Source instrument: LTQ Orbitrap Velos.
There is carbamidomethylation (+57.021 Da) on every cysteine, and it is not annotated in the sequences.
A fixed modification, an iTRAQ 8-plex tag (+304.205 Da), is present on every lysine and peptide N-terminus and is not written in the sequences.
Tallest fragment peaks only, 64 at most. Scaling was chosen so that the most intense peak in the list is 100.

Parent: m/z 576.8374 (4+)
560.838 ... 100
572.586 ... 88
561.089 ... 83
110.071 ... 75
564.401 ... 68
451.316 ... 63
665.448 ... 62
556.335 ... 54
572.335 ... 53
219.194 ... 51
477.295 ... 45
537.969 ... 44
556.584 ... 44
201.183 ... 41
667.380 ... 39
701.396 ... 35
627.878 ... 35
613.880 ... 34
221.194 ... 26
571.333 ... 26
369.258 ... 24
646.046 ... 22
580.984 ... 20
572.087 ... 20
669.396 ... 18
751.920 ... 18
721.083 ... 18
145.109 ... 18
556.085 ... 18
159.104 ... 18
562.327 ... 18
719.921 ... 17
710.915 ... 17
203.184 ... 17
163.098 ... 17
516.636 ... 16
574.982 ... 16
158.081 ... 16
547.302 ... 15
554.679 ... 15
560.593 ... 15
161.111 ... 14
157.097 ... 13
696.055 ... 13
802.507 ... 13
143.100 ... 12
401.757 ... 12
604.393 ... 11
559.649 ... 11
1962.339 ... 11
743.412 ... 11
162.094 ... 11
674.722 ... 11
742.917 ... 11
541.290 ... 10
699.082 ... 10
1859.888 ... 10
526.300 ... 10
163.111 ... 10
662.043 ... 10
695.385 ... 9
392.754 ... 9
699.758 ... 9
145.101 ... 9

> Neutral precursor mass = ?
2303.320 Da, from (m/z − 1.00728) × 4.

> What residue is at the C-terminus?
It is lysine (K).

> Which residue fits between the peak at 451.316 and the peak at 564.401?
The gap equals 113.085 and corresponds to leucine or isoleucine (L/I), which has a residue mass of 113.084.

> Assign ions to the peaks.
451.316 = y1, 564.401 = y2, 665.448 = y3, 802.507 = y4, 401.757 = y4++, 369.258 = b1++, 477.295 = b3++, 571.333 = b5++, 627.878 = b6++, 701.396 = b7++, 751.920 = b8++, 547.302 = b9+++, 580.984 = b10+++, 392.754 = y4-H2O++, 667.380 = y9-H2O++, 562.327 = b5-H2O++, 742.917 = b8-H2O++, 743.412 = b8-NH3++, 560.838 = parent-CH4SO++++, 572.335 = parent-H2O++++, 572.586 = parent-NH3++++, 110.071 = imm(H), 561.089 = parent-CH4SO++++ isotope

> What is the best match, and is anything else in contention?
KTDTSIM[+15.9949]THTLK
P(correct): 99%

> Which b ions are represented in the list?
b1, b3, b5, b6, b7, b8, b9 and b10.

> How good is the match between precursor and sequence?
Taking 576.8395 as the calculated m/z, the error equals -3.6 ppm.

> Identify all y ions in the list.
y1, y2, y3 and y4.

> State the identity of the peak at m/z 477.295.
m/z 477.295, ion b3++, the first 3 residues (KTD), charge 2+.